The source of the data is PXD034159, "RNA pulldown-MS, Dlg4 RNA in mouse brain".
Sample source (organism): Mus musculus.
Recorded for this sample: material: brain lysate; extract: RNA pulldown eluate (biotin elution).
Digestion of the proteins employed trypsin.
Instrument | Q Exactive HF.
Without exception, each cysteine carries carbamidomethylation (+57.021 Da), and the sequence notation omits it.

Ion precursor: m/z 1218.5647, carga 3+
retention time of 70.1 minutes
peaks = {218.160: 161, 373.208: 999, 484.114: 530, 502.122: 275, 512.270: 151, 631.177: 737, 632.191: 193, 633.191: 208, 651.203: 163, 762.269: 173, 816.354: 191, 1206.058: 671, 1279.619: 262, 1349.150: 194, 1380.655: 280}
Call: CSEGSFLLTTFPRPVTVEPM[Oxidation]DQ[Deamidated]LDDEEGLPEK, 0.35
Neutral mass: 3652.672 Da
Ion assignments: 373.208 -> y3 | 1206.058 -> y21(2+) | 1380.655 -> y24(2+) | 1279.619 -> y22(2+)